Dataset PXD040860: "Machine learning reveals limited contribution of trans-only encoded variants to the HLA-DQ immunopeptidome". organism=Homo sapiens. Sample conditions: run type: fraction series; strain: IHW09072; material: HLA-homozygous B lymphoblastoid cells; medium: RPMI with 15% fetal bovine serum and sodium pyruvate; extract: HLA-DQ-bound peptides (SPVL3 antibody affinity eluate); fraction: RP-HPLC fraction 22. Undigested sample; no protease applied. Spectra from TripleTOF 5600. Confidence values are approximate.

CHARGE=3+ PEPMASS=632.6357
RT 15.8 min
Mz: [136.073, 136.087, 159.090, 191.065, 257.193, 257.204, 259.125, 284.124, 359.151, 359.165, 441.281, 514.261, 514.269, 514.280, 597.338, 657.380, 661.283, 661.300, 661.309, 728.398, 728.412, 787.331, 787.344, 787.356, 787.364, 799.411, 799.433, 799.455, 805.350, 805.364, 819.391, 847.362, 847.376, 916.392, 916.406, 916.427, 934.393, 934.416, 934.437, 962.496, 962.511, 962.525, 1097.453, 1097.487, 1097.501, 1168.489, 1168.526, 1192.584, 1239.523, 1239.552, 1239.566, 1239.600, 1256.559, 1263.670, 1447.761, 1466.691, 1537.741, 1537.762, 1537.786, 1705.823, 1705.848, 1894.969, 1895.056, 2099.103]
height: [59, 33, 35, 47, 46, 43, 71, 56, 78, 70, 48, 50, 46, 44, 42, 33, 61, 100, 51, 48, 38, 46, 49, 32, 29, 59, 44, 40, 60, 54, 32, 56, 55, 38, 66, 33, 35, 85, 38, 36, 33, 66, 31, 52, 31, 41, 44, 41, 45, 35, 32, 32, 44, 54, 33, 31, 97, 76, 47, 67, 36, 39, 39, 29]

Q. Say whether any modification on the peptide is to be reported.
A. Affirmative: oxidation on M5.

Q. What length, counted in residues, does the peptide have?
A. Number of residues: 17.

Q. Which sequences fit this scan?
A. DRIEM(ox)WSYAAKVAPADG
Probability correct: 99%
Lower-ranked matches: none

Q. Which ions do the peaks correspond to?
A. imm Y 136.073; imm W 159.090; y2 191.065; internal PAD 284.124; y4 359.151; b4 514.261; b5 661.300; y8 728.398; y9 799.433; b6 847.376; b7-H2O 916.392; b7 934.416; y10 962.496; b8 1097.487; b9 1168.526; b10 1239.552; b12 1466.691; b13 1537.741; b15 1705.848

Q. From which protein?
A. Golgi apparatus protein 1 (GLG1, Q92896), residues 1114 to 1130.